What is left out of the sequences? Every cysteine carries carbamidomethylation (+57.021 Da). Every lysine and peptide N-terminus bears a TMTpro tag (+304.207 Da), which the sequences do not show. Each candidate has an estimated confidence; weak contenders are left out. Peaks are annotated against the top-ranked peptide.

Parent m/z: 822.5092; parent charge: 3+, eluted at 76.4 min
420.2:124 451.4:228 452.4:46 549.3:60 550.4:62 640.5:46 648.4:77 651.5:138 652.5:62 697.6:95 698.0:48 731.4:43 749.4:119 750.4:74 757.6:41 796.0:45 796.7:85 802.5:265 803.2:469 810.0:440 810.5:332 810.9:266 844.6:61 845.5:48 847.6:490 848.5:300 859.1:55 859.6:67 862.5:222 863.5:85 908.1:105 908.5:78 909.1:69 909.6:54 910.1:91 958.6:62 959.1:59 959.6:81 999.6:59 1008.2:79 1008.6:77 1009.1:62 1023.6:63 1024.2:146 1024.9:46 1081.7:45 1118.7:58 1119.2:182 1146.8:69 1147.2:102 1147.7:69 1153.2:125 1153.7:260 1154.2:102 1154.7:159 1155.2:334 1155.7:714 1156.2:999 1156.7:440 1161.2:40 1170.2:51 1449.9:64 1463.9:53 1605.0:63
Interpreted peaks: 451.4: y1, 550.4: y2, 651.5: y3, 847.6: y5, 640.5: y6 2+, 697.6: y7 2+, 802.5: y9 2+, 1023.6: y13 2+, 420.2: b1, 549.3: b2, 648.4: b3, 749.4: b4, 862.5: b5, 810.0: b9 2+, 908.1: b11 2+, 958.6: b12 2+, 1008.2: b13 2+, 731.4: b4-H2O, 844.6: b5-H2O, 452.4: y1 isotope, 652.5: y3 isotope, 848.5: y5 isotope, 863.5: b5 isotope
Peptide: DEVTLPLNKPVTVK
Conf.: secure, 99%
PTMs: only the fixed ones; Chemical formula: C94[13C]21H196N20[15N]6O31; Calculated monoisotopic mass: 2464.5086 Da; Protein: Outer membrane stress sensor protease DegS (KY5_2774, A0A291Q840); Location: 719-732; Species: Streptomyces formicae; Residues whose order the peaks leave open: P6-L7, P10-V11

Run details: Sample source (organism): Streptomyces formicae. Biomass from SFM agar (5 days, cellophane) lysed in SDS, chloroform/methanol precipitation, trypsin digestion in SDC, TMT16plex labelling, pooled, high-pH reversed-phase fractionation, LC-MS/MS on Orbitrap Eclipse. The sample: material: whole-cell biomass; medium: SFM agar; time: 5 days growth. Protease used: trypsin. Spectra were recorded on Orbitrap Eclipse using CID fragmentation. Fragment m/z values are accurate only to about 0.5.